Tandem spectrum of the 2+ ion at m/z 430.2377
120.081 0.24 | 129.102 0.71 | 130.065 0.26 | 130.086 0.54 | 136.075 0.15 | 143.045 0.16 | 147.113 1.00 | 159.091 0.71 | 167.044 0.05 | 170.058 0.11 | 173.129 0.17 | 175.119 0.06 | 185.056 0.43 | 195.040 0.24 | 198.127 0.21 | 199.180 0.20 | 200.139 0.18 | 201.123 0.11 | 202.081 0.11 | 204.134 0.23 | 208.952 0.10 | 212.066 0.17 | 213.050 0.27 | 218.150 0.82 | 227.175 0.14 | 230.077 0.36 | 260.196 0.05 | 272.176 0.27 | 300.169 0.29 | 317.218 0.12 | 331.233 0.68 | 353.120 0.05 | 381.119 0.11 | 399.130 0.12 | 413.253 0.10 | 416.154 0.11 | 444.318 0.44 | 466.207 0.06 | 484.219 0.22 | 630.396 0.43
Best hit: DNWLLAK
Confidence: confident, 99%
Matched intensity: 72% | From protein: THO complex subunit 2 (THOC2, Q8NI27) | Location: 961-967 | Taxon: Homo sapiens | Measured neutral mass: 858.461 Da | Order taken from the database: D1-N2
Annotation:
120.081 0.24 [?] | 129.102 0.71 [y1-H2O] | 130.065 0.26 [?] | 130.086 0.54 [y1-NH3] | 136.075 0.15 [?] | 143.045 0.16 [?] | 147.113 1.00 [y1] | 159.091 0.71 [imm. W] | 167.044 0.05 [?] | 170.058 0.11 [?] | 173.129 0.17 [?] | 175.119 0.06 [?] | 185.056 0.43 [?] | 195.040 0.24 [?] | 198.127 0.21 [?] | 199.180 0.20 [internal LL-CO] | 200.139 0.18 [y2-H2O] | 201.123 0.11 [y2-NH3] | 202.081 0.11 [a2] | 204.134 0.23 [?] | 208.952 0.10 [?] | 212.066 0.17 [b2-H2O] | 213.050 0.27 [b2-NH3] | 218.150 0.82 [y2] | 227.175 0.14 [internal LL] | 230.077 0.36 [b2] | 260.196 0.05 [?] | 272.176 0.27 [internal WL-CO] | 300.169 0.29 [internal WL] | 317.218 0.12 [?] | 331.233 0.68 [y3] | 353.120 0.05 [?] | 381.119 0.11 [?] | 399.130 0.12 [b3-NH3] | 413.253 0.10 [internal WLL] | 416.154 0.11 [b3] | 444.318 0.44 [y4] | 466.207 0.06 [?] | 484.219 0.22 [?] | 630.396 0.43 [y5]

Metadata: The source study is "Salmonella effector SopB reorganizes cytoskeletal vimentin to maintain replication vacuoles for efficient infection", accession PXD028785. The sample material stems from Homo sapiens. The sample: material: cell lysate; extract: anti-vimentin immunoprecipitation. Proteins were digested with trypsin. Instrument: Q Exactive HF; fragmentation: HCD.